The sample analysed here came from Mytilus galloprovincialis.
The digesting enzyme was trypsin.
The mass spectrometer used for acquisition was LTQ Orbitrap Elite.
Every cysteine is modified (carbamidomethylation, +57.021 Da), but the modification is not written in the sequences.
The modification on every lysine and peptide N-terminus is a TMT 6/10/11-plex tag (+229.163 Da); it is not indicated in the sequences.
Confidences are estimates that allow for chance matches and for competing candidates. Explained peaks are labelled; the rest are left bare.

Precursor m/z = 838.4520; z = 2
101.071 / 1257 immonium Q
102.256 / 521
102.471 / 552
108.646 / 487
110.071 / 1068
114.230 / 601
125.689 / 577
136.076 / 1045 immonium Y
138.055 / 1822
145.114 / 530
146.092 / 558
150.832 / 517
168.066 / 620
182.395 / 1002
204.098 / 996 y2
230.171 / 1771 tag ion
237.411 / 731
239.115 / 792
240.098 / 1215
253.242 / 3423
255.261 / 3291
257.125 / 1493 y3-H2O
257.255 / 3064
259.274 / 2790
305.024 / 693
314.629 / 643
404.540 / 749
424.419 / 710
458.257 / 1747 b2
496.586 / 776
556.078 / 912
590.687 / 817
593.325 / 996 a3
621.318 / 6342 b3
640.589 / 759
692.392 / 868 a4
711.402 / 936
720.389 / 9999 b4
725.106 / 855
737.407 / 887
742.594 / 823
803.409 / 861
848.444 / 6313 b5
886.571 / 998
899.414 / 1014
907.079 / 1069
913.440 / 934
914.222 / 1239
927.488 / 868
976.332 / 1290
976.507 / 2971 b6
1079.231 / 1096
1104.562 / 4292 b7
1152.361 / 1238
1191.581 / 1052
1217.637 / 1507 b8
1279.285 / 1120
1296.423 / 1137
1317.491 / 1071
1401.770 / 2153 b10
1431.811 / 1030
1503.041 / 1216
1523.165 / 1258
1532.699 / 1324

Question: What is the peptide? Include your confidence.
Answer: {"NNYVQQQLLAAGQ": 0.99}

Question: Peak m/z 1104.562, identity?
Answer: m/z 1104.562 is due to b7, that is, the first 7 residues (NNYVQQQ), charge 1+.

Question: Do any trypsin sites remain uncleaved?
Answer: No site was missed.

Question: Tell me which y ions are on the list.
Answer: y2.

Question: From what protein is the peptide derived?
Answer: Uncharacterized protein (MGAL_10B009236, A0A8B6CCQ9), residues 107 to 119.